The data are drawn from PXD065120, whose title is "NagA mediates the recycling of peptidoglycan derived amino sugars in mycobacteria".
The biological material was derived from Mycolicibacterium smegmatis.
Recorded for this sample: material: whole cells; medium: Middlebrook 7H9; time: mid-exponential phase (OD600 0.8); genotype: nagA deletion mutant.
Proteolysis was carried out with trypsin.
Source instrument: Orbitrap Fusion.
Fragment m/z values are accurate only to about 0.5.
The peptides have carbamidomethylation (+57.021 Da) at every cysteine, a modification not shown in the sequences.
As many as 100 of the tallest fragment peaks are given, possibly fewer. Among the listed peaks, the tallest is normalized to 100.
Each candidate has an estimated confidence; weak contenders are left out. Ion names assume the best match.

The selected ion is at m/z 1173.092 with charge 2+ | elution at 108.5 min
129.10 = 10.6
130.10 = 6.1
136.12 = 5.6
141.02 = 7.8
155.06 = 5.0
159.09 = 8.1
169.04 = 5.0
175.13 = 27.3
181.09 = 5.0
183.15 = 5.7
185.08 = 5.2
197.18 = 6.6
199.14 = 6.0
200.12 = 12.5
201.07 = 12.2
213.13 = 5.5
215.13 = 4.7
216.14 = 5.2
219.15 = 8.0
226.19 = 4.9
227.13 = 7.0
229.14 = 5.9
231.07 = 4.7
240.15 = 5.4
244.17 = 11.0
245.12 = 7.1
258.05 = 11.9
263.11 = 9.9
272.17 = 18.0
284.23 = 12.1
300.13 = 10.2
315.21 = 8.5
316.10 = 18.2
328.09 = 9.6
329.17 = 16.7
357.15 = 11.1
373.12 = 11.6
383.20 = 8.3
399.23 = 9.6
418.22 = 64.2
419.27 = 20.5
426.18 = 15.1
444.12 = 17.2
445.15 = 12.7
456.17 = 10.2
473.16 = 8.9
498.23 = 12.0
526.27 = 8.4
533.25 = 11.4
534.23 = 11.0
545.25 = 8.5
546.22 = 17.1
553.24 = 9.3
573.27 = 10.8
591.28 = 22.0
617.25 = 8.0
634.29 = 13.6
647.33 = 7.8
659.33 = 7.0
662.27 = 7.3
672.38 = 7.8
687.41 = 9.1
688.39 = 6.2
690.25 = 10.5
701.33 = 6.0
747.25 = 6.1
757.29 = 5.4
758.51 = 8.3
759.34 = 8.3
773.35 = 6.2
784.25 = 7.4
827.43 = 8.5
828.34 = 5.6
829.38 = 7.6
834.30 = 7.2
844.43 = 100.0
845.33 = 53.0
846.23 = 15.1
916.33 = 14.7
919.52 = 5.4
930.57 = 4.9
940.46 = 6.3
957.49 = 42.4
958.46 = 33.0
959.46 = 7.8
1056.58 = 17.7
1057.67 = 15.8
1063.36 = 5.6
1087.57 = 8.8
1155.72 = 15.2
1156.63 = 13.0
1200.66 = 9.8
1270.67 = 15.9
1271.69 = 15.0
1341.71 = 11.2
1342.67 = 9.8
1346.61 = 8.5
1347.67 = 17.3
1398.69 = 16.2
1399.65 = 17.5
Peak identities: 175.13 y1 +R, 418.22 y3 +GW, 533.25 y4 +D, 634.29 y5 +T, 747.25 y6 +L, 844.43 y7 +P, 957.49 y8 +L, 1056.58 y9 +V, 1155.72 y10 +V, 1270.67 y11 +D, 1341.71 y12 +A, 1398.69 y13 +G, 129.10 b2 +AG, 200.12 b3 +A, 329.17 b4 +E, 444.12 b5 +D, 591.28 b6 +F, 690.25 b7 +V, 834.30 b9 +SG, 617.25 y5-NH3, 827.43 y7-NH3, 940.46 y8-NH3, 426.18 b5-H2O, 573.27 b6-H2O, 672.38 b7-H2O, 662.27 a7, 919.52 a10, 159.09 immonium W, 419.27 y3 isotope, 828.34 y7-NH3 isotope, 845.33 y7 isotope, 958.46 y8 isotope, 1156.63 y10 isotope, 1271.69 y11 isotope, 1342.67 y12 isotope, 1399.65 y13 isotope
Shortlist:
1) AGAEDFVSGLGADVVLPLTDGWR 99%
PTMs: none | Chemical formula: C105H161N27O34 | Monoisotopic mass: 2344.1699 Da | Matched intensity: 55% | Bond coverage: 19 of 22 | Source protein: Oxidoreductase, zinc-binding dehydrogenase family protein (MSMEG_0097, A0QNM5) | Position in protein: 172-194